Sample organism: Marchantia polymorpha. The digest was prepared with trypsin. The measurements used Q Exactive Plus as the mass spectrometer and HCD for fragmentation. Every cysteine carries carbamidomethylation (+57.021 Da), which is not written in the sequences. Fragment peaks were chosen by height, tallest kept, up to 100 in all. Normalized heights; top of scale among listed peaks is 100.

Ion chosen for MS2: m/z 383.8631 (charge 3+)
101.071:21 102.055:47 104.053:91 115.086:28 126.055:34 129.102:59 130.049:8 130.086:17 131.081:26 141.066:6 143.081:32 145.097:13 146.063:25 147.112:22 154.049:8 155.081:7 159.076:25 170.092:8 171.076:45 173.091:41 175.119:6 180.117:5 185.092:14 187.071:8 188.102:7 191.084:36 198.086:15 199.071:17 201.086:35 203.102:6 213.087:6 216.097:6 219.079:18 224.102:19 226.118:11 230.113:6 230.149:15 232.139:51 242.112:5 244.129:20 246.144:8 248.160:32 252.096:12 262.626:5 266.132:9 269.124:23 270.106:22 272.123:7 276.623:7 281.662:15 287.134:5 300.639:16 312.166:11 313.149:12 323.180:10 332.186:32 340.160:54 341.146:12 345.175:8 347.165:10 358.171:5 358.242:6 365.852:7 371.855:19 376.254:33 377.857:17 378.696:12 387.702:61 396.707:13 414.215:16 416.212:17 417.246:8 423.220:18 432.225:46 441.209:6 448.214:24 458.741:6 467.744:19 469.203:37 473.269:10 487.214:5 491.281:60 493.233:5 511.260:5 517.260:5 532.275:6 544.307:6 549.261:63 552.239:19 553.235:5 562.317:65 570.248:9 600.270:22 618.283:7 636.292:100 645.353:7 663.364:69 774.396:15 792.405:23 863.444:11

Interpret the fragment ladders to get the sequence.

Precursor at m/z 383.8631 and 3+, hence neutral mass 1148.567 Da.

Here is the y series, read from the C-terminus and starting from water plus a proton (19.018):
y1 147.112: +128.094 = K
y2 248.160: +101.048 = T
y3 376.254: +128.094 = K
y4 491.281: +115.027 = D
y5 562.317: +71.036 = A
y6 663.364: +101.047 = T
y7 792.405: +129.041 = E
y8 863.444: +71.039 = A
Taking the last y ion from MH+ leaves 286.13 = a gap, left open

For the b series, read from the N-terminus and start from a proton (1.007):
b2 216.097: +215.090 = possibly N + T, or Q + S
b3 287.134: +71.037 = A
b4 358.171: +71.037 = A
b5 487.214: +129.043 = E

Putting the steps together: {215.090}AAETADKTK. This is not a full sequence.

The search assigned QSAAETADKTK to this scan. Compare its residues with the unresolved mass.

QS accounts for the 215.090 gap (calc. 215.091).
The whole peptide comes to 1148.567 Da, against 1148.567 measured.

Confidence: 99%
Ion assignments: a1 = 101.071 | immonium E = 102.055 | internal AA-CO = 115.086 | y1-H2O = 129.102 | y1-NH3 = 130.086 | internal SA-CO = 131.081 | internal SA-H2O = 141.066 | internal AA = 143.081 | internal TA-CO = 145.097 | y1 = 147.112 | internal TA-H2O = 155.081 | internal SA = 159.076 | internal TA = 173.091 | y3-NH3^2 = 180.117 | internal AD = 187.071 | a2 = 188.102 | b2-H2O = 198.086 | b2-NH3 = 199.071 | internal AE = 201.086 | b2 = 216.097 | internal SAA = 230.113 | y2-H2O = 230.149 | internal DK = 244.129 | y4^2 = 246.144 | y2 = 248.160 | b3-H2O = 269.124 | b3-NH3 = 270.106 | internal AAE = 272.123 | y5^2 = 281.662 | b3 = 287.134 | y9^3 = 312.166 | y6-H2O^2 = 323.180 | y6^2 = 332.186 | b4-H2O = 340.160 | b4-NH3 = 341.146 | internal DKT = 345.175 | b4 = 358.171 | y3-H2O = 358.242 | y3 = 376.254 | p-H2O^3 = 377.857 | y7-H2O^2 = 387.702 | y7^2 = 396.707 | internal TADK = 416.212 | y8-H2O^2 = 423.220 | y8^2 = 432.225 | y9-H2O^2 = 458.741 | y9^2 = 467.744 | b5-H2O = 469.203 | y4-H2O = 473.269 | b5 = 487.214 | y4 = 491.281 | b10-H2O^2 = 493.233 | y10^2 = 511.260 | y5-H2O = 544.307 | y5 = 562.317 | b6-H2O = 570.248 | y6-H2O = 645.353 | y6 = 663.364 | y7-H2O = 774.396 | y7 = 792.405 | y8 = 863.444
Likely also present: MSTTDGR/2 at m/z 384.17, with y1 = 175.119 | b2 = 219.079 | y2 = 232.139 | y3 = 347.165 | y4 = 448.214 | y5 = 549.261 | y6 = 636.292